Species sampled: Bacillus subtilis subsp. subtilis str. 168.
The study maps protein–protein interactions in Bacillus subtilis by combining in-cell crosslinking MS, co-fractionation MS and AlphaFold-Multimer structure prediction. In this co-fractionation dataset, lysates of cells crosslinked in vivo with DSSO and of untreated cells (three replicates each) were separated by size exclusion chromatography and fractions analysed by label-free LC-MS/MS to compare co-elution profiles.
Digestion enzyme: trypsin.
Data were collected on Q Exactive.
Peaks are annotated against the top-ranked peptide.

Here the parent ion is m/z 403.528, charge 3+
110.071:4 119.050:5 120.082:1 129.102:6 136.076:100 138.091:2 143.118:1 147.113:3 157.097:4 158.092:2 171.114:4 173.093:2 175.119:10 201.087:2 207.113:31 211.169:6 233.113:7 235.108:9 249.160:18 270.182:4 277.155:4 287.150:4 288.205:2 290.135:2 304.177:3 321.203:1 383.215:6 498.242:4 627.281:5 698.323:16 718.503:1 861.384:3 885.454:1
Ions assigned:
175.12,y1+ +R
383.22,y3+ +AH
498.24,y4+ +D
627.28,y5+ +E
698.32,y6+ +A
861.38,y7+ +Y
235.11,b2+ +AY
158.09,y1-NH3+
207.11,a2+
173.09,internal AE-CO
201.09,internal AE
249.16,internal YL-CO
277.16,internal YL
110.07,Imm-H
136.08,Imm-Y
Peptide candidates:
  AYLYAEDAHR | 0.99
Modified residues: none | Monoisotopic mass: 1207.5622 Da | Matched intensity: 79% | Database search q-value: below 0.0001 | Neutral mass: 1207.562 Da | Stretches of unproven order: A1-Y2, A8-H9